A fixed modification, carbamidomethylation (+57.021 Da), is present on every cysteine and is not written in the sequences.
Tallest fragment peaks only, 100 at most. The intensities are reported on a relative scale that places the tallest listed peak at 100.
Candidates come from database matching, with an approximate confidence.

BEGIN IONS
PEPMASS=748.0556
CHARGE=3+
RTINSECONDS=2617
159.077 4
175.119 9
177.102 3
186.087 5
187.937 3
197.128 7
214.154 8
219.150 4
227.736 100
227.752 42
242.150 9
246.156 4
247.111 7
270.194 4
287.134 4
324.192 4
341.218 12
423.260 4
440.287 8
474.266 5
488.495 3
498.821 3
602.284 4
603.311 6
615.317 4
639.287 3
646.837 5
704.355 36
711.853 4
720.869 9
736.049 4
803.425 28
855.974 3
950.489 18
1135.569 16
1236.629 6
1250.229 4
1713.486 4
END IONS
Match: QLVVFGASGFTGQFVTEEVAR (0.99)
Modified residues: none
Monoisotopic mass: 2241.1430 Da
Intensity explained: 47%
Precursor neutral mass: 2241.145 Da
Peptide ends: one end was not made by the enzyme
Residues the ladder does not order: Q1-L2, F5-F10, G12-Q13, E18-V19
Peak labels: 159.077 -> internal AS | 175.119 -> y1 | 186.087 -> internal GQ | 214.154 -> a2 | 242.150 -> b2 | 246.156 -> y2 | 287.134 -> internal TGQ | 324.192 -> b3-NH3 | 341.218 -> b3 | 423.260 -> b4-NH3 | 440.287 -> b4 | 474.266 -> y4 | 603.311 -> y5 | 704.355 -> y6 | 711.853 -> y13-H2O^2+ | 803.425 -> y7 | 950.489 -> y8 | 1135.569 -> y10 | 1236.629 -> y11

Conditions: For digestion, trypsin was used. Ions fragmented via HCD.